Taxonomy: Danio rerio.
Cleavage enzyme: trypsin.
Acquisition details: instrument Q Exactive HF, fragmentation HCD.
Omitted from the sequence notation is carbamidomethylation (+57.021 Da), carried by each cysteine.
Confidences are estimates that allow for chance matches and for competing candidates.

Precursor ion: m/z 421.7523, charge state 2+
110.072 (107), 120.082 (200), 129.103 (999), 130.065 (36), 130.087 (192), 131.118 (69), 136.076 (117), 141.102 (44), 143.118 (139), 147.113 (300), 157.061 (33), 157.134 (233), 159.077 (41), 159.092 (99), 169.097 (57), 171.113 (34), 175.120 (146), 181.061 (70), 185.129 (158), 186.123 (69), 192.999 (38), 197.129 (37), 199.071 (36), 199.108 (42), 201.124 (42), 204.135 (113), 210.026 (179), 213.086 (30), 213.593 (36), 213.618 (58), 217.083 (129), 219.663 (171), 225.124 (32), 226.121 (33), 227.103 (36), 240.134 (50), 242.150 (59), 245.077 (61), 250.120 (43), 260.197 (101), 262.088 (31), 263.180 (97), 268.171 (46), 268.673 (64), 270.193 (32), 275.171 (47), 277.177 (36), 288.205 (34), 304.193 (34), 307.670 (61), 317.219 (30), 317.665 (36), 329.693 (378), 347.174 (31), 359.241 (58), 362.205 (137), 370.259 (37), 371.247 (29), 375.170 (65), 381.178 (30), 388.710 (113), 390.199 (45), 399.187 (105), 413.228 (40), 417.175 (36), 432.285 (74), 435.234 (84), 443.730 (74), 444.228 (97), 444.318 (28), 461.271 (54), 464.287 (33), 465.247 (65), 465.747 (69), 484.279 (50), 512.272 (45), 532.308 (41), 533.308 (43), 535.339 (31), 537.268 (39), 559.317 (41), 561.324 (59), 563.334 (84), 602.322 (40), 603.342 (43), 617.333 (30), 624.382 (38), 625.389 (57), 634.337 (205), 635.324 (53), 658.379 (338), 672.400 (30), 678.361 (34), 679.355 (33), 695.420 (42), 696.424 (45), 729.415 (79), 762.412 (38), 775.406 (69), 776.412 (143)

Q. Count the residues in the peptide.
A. It contains 8 residues.

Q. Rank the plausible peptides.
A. IAPETAIK (confidence 0.95)

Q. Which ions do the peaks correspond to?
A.
129.103 → y1-H2O
130.087 → y1-NH3
147.113 → y1
157.134 → a2
185.129 → b2
260.197 → y2
329.693 → y6++
399.187 → int APET
432.285 → y4
484.279 → a5
512.272 → b5
561.324 → y5
658.379 → y6
729.415 → y7